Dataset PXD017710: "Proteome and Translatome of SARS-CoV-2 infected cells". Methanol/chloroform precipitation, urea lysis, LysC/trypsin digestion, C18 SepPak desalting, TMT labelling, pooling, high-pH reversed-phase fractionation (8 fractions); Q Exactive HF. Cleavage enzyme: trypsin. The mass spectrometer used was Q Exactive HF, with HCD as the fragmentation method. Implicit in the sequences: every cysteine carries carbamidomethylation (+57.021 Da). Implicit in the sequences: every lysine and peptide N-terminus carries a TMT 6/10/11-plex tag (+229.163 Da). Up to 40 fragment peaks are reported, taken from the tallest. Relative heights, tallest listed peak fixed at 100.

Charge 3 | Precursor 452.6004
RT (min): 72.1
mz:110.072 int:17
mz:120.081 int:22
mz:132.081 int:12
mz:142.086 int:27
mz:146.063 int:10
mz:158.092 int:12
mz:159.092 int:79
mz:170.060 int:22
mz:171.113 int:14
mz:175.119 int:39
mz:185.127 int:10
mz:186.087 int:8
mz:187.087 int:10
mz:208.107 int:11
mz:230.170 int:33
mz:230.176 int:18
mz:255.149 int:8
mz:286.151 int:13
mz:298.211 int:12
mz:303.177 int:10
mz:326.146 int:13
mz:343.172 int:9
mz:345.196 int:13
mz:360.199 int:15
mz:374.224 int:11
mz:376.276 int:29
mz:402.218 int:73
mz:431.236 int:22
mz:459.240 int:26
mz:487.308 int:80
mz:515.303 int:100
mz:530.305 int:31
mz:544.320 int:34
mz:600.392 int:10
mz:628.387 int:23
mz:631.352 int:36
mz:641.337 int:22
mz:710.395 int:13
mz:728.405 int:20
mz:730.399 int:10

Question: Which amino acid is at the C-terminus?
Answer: Residue: arginine (R).

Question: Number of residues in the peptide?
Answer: Its length is 11 residues.

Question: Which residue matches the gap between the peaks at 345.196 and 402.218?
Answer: That is a gap of 57.022, so it matches glycine (G) (residue mass 57.021).

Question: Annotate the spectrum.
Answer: 175.119 -> y(1)+, 303.177 -> y(2)+, 360.199 -> y(3)+, 530.305 -> y(5)+, 631.352 -> y(6)+, 728.405 -> y(7)+, 345.196 -> b(1)+, 402.218 -> b(2)+, 515.303 -> b(3)+, 628.387 -> b(4)+, 158.092 -> y(1)-NH3+, 286.151 -> y(2)-NH3+, 343.172 -> y(3)-NH3+, 710.395 -> y(7)-H2O+, 374.224 -> a(2)+, 487.308 -> a(3)+, 600.392 -> a(4)+, 171.113 -> int(GL), 186.087 -> int(GQ), 230.170 -> whole tag

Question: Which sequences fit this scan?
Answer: DGLLPTGLGQR
Estimated probability: 99%

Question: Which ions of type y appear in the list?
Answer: y1, y2, y3, y5, y6 and y7.